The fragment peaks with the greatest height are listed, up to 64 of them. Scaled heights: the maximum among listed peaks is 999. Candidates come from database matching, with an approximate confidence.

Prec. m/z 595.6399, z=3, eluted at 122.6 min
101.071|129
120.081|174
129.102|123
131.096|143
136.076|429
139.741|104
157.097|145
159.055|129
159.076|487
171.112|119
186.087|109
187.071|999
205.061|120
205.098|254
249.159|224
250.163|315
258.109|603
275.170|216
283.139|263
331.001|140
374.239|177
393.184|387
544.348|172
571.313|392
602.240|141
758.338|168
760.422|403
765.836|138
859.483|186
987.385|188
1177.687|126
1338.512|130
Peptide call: DAAVATDPGQVTDAVVQK (prob. 0.90)
PTMs: none
Molecular formula: C75H125N21O29
Calculated mass: 1783.8952 Da
Error: +1.5 ppm
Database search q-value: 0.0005
Organism: Physcomitrium patens
Termini: one end was not made by the enzyme
Order not fixed by the main ion series: D1-A2, V4-D7, P8-Q10, T12-D13, A14-V15, Q17-K18
Marked peaks: 275.17: y2 | 374.24: y3 | 544.35: y5 | 760.42: y7 | 859.48: y8 | 571.31: y11(2+) | 187.07: b2 | 258.11: b3 | 129.10: y1-H2O | 159.08: a2 | 171.11: int AV | 186.09: int GQ | 283.14: int PGQ | 101.07: immonium Q

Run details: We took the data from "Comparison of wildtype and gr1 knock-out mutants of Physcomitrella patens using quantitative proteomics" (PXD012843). The sample material stems from Physcomitrium patens. The sample: material: protonema; treatment: low light; mixed genotypes: wild type background (plastid roGFP2 sensor line) and gr1 knockout. Digested with trypsin. Setup: Q Exactive, HCD.